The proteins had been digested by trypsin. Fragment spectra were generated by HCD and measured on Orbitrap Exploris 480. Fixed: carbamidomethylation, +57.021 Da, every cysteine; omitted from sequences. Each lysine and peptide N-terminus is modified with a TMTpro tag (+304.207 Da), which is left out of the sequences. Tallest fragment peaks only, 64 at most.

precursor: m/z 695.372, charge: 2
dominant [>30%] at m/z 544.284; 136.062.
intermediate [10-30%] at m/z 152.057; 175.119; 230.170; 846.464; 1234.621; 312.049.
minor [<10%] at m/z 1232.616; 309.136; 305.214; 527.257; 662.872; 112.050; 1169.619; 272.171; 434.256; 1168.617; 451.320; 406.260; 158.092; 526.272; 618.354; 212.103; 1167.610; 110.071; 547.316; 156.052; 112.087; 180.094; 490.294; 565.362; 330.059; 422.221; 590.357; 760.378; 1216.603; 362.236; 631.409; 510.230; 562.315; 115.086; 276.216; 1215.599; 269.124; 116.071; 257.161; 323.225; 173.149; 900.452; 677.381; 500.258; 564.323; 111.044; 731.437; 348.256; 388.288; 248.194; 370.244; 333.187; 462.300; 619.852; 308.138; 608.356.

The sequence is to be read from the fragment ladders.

Precursor m/z 695.372 at 2+ works out to 1388.729 Da neutral mass.

y series read C-terminus first; origin at water plus a proton (19.018):
y1 175.119: +156.101 = R
y3 333.187: +158.068 = a gap, perhaps A + S, or G + T
y5 544.284: +211.097 = a gap, perhaps N + P
y(n) 900.452: +356.168 = a gap, not read here
Delta (MH+ - last y): 489.28 = a gap, perhaps A + N, or G + Q, after taking off the terminal +304.21

b series, N-terminal end first, starting from the mass of a proton (1.007):
b1 362.236: +361.229 = G with the terminal +304.21
b2 490.294: +128.058 = Q
b3 547.316: +57.022 = G
b4 618.354: +71.038 = A
b5 731.437: +113.083 = L/I
b6 846.464: +115.027 = D

That gives GQGALD<211.097><158.068>R; these steps do not settle the rest. Read L as L or I.

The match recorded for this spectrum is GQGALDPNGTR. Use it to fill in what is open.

- PN: calculated 211.096, observed 211.097
- GT: calculated 158.069, observed 158.068
Its calculated mass is 1388.733 Da, and the precursor gives 1388.729.

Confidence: 0.99
Marked peaks:
544.284	y5
175.119	y1
846.464	b6
305.214	tag ion
527.257	y5-NH3
158.092	y1-NH3
526.272	y5-H2O
618.354	b4
212.103	internal-PN
547.316	b3
112.087	immonium R-NH3
490.294	b2
422.221	y8++
590.357	a4
362.236	b1
269.124	internal-PNG
900.452	y9
731.437	b5
333.187	y3
462.300	a2